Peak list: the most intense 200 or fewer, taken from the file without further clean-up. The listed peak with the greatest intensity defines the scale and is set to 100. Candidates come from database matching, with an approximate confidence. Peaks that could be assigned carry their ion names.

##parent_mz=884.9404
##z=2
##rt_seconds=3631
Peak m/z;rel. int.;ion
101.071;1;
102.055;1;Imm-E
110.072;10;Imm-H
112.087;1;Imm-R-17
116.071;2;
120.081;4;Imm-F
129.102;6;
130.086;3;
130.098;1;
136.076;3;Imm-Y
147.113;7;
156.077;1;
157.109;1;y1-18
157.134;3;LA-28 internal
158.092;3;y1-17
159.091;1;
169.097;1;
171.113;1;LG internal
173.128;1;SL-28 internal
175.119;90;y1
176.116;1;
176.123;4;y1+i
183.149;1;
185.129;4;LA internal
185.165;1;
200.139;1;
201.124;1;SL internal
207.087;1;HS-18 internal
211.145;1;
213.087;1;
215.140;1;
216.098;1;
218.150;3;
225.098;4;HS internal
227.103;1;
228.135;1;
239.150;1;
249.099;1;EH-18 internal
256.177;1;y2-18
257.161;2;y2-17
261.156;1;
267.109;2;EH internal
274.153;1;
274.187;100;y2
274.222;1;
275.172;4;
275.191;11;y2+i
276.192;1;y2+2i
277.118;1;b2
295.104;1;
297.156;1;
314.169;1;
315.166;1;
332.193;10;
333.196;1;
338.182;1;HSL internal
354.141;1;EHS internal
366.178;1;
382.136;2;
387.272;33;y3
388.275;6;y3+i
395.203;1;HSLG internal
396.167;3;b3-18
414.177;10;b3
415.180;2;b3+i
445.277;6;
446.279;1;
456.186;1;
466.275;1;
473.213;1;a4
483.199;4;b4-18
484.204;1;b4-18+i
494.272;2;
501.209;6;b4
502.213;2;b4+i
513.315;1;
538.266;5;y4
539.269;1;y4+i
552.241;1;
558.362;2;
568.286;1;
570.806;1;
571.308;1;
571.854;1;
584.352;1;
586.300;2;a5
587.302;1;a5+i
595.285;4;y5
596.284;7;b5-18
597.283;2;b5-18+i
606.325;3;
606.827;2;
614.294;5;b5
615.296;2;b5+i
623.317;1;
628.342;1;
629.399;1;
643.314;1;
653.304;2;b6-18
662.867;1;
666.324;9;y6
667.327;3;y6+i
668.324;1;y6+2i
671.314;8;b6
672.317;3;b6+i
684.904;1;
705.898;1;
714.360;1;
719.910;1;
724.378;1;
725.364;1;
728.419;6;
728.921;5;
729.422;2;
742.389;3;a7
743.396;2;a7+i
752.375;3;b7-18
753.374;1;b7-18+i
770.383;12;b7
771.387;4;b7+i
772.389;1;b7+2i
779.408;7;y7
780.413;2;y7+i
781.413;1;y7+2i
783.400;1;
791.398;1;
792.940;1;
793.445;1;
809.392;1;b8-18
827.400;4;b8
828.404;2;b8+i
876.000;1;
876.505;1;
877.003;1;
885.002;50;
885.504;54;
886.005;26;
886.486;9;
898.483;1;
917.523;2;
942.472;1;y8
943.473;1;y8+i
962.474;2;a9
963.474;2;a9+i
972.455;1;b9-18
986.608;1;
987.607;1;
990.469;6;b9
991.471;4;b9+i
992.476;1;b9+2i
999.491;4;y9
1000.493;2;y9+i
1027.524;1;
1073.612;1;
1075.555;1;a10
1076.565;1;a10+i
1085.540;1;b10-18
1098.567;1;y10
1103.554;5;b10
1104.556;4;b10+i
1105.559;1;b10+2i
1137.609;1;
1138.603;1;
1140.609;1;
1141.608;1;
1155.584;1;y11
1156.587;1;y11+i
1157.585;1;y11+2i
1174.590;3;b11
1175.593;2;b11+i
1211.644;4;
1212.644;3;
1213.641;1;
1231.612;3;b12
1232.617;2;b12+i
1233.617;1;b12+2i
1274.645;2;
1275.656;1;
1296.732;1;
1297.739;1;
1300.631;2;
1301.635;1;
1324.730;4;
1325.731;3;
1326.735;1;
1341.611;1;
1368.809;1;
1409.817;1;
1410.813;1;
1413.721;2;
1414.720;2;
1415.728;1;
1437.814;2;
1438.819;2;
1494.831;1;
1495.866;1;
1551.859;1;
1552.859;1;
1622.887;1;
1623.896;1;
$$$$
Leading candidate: FEHSLGVGYLAGC(triox)LVR 90%
Theoretical neutral mass: 1767.8614 Da | Share of listed intensity explained: 60% | Bonds covered: 14 of 15 | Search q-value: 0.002 | Observed mass: 1767.866 Da

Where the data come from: The sample comes from Mus musculus. Sample conditions: strain: T. gondii ME49 expressing GFP and luciferase; material: bone marrow-derived dendritic cells; treatment: Toxoplasma gondii infection; time: 2 h post-infection. The protease used was trypsin. Run on Q Exactive HF, fragmented with HCD.